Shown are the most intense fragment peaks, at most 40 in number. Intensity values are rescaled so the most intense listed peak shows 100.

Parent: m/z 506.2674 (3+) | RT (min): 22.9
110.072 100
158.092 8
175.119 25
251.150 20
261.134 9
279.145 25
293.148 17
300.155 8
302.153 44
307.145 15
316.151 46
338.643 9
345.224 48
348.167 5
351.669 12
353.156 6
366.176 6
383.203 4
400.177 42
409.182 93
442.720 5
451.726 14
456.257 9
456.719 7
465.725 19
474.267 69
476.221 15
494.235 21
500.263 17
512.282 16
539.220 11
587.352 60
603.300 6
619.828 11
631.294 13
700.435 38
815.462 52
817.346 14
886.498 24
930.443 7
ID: (fo)-LHSQHADLLEGIR, probability 90%
PTMs: formylation on the N-terminus
Elemental formula: C65H105N21O21
Precursor mass error: +0.6 ppm
Intensity explained: 88%
Bond coverage: 10 of 12
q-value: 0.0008
Source protein: ATP synthase subunit alpha (atpA, B8H5I2)
Position in protein: 473-485
Protein's organism: Caulobacter vibrioides
Stretches of unproven order: L1-H2, G11-I12
What each peak is: imm. H = 110.072, y1-NH3 = 158.092, y1 = 175.119, a2 = 251.150, b2-H2O = 261.134, b2 = 279.145, int ADL = 300.155, b5-H2O^2+ = 307.145, b5^2+ = 316.151, y3 = 345.224, b3-H2O = 348.167, b6^2+ = 351.669, int HSQ = 353.156, b3 = 366.176, b7-H2O^2+ = 400.177, b7^2+ = 409.182, y4-H2O = 456.257, b8-H2O^2+ = 456.719, b8^2+ = 465.725, y4 = 474.267, b4-H2O = 476.221, b4 = 494.235, p-H2O^3+ = 500.263, y9^2+ = 512.282, y5 = 587.352, a5 = 603.300, y11^2+ = 619.828, b5 = 631.294, y6 = 700.435, y7 = 815.462, y8 = 886.498, b8 = 930.443

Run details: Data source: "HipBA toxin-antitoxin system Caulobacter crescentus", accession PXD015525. The sample derives from Caulobacter vibrioides NA1000. The study examines three hipBA toxin-antitoxin modules in Caulobacter crescentus and their role in antibiotic persistence and phosphorylation of aminoacyl-tRNA synthetases. These runs are an initial phosphoproteome of unstressed wild-type NA1000 in exponential growth, analysed as strong cation exchange fractions enriched for phosphopeptides. Cells lysed by pressure disruption, TCA/acetone protein precipitation, Lys-C/trypsin digestion, SCX fractionation, Fe-IMAC phosphopeptide enrichment; nano-LC C18 reversed phase, Q Exactive data-dependent MS/MS, positive mode. Sample details: strain: NA1000; material: cells; genotype: wild type; time: exponential phase; medium: PYE; extract: SCX fraction, IMAC phosphopeptide enrichment. Digest: trypsin. The measurements used Q Exactive as the mass spectrometer and HCD for fragmentation.